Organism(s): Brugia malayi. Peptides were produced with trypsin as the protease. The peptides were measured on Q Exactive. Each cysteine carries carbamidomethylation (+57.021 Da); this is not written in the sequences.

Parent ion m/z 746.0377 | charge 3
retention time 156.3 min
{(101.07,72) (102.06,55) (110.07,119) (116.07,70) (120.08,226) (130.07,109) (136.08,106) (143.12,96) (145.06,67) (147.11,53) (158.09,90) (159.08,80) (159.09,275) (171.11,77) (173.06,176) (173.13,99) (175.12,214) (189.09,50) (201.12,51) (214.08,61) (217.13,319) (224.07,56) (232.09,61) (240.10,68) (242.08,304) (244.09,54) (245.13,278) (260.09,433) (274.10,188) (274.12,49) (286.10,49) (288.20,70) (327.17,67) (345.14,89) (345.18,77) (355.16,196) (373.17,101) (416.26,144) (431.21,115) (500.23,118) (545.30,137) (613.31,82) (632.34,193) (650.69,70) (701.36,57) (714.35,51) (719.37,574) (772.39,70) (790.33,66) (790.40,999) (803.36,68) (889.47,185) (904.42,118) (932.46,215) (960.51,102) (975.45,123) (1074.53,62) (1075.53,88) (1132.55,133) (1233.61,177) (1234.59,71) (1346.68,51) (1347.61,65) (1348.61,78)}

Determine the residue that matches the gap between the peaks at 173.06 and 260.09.
Taking the difference yields 87.03, in agreement with serine (S), residue mass 87.03.

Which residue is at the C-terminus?
Arginine (R).

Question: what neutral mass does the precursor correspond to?
First m/z − 1.00728, then × 3: 2235.091 Da.

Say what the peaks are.
175.12 y1+ +R, 288.20 y2+ +L, 416.26 y3+ +Q, 545.30 y4+ +E, 632.34 y5+ +S, 719.37 y6+ +S, 790.40 y7+ +A, 889.47 y8+ +V, 960.51 y9+ +A, 1075.53 y10+ +D, 1132.55 y11+ +G, 1233.61 y12+ +T, 1346.68 y13+ +I, 932.46 y17++, 173.06 b2+ +DG, 260.09 b3+ +S, 373.17 b4+ +I, 803.36 b7+ +PFW, 1347.61 b13+, 158.09 y1-NH3+, 701.36 y6-H2O+, 772.39 y7-H2O+, 242.08 b3-H2O+, 355.16 b4-H2O+, 145.06 a2+, 232.09 a3+, 345.18 a4+, 143.12 int. AV-CO, 159.08 int. TG, 171.11 int. AV, 173.13 int. SI-CO, 201.12 int. SI, 217.13 int. PF-CO, 244.09 int. GDA, 245.13 int. PF, 274.10 int. TGD, 274.12 int. WS, 345.14 int. SEQ, 431.21 int. PFW, 101.07 imm(Q), 102.06 imm(E), 120.08 imm(F), 159.09 imm(W), 1348.61 b13+ isotope

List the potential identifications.
DGSIPFWSITGDAVASSEQLR
Reliability: 99%